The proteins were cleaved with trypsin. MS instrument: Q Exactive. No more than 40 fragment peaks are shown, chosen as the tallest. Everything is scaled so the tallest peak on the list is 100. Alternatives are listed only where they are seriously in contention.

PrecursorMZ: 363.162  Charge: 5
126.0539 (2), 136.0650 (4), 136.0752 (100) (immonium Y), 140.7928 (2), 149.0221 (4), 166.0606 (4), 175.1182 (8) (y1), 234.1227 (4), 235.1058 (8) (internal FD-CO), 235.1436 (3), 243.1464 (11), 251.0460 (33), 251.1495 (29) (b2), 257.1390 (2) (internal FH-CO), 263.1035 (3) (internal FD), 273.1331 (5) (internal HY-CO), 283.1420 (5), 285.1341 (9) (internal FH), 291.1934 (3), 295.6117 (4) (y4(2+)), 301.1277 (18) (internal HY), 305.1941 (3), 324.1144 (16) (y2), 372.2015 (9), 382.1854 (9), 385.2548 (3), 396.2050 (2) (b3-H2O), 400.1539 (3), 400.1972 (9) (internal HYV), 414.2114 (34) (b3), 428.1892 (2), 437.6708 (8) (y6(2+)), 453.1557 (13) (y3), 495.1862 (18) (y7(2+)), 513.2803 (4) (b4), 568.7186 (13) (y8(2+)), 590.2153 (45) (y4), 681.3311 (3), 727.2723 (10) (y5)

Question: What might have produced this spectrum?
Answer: IHYVYFDFHHEC[Methylthio]R
Est. probability: 99%
Alternative assignments: n/a

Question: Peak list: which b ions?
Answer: b2, b3 and b4.

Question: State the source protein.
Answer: Phosphatidylinositol-3-phosphatase SAC1 (SAC1, P32368), residues 330 to 342.

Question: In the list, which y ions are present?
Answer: y1, y2, y3, y4, y5, y6, y7 and y8.

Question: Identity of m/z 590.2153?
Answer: m/z 590.2153, ion y4, the last 4 residues (HECR), charge 1+.